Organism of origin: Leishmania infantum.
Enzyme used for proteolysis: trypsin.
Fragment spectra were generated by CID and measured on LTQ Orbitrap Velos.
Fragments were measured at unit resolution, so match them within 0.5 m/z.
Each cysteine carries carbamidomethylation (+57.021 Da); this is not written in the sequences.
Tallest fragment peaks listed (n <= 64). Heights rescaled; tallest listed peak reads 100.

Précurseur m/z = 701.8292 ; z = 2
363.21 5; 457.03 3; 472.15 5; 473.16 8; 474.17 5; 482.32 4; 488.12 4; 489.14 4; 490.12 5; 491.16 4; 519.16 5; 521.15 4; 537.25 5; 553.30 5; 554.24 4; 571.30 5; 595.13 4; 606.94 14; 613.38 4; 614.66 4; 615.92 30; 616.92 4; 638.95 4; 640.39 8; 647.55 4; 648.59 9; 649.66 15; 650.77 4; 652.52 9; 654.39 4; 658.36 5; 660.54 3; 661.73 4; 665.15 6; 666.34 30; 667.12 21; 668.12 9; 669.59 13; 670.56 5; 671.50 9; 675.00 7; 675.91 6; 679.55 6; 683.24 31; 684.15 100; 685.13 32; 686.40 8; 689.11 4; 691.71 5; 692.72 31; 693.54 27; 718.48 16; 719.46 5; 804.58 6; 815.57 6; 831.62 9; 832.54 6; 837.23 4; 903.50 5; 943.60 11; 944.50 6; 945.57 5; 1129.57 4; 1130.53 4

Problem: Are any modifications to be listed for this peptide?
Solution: No, none.

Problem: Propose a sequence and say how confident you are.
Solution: ATTGEQYDYAGVK
Confidence: 0.99
Alternatives: none close

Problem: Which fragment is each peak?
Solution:
m/z 537.25: y5
m/z 652.52: y6 +D
m/z 943.60: y8 +QY
m/z 615.92: y11 2+ +TGE
m/z 666.34: y12 2+ +T
m/z 606.94: y11-H2O 2+
m/z 571.30: b6-NH3
m/z 692.72: precursor-H2O 2+
m/z 944.50: y8 M+1

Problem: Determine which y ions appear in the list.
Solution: y5, y6, y8, y11 and y12.

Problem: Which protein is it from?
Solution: Mitochondrial_carrier_protein-like_protein (LINF_300016100, A0A6L0XJN0), residues 150 to 162.

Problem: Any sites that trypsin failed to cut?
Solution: Missed sites: 0.